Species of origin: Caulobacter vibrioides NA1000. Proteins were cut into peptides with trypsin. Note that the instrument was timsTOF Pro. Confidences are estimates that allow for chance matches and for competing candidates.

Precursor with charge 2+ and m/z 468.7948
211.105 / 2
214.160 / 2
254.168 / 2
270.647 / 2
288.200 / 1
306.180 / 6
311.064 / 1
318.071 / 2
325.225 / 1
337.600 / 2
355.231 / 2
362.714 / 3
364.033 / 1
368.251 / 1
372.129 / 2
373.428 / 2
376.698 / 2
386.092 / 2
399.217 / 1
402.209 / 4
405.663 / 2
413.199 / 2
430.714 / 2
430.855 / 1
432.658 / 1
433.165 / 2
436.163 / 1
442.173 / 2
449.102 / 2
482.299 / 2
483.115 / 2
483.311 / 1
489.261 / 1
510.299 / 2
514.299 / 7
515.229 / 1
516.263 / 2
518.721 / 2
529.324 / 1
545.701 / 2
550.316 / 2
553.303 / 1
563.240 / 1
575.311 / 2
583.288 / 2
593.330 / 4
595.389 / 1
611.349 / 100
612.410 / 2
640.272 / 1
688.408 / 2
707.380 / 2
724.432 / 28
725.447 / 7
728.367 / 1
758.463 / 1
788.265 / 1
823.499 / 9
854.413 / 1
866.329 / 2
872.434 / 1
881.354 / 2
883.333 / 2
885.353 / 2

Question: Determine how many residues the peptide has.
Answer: 8 residues in total.

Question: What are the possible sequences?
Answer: IVIPIRPE, 95%

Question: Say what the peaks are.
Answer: 306.180 -> y5(2+) | 514.299 -> y4 | 593.330 -> y5-H2O | 611.349 -> y5 | 724.432 -> y6 | 823.499 -> y7

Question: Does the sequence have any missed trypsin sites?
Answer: The peptide contains none.

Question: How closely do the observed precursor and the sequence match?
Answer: The computed m/z is 468.7975; the error is therefore -5.7 ppm.

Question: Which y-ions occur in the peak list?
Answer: y4, y5, y6 and y7.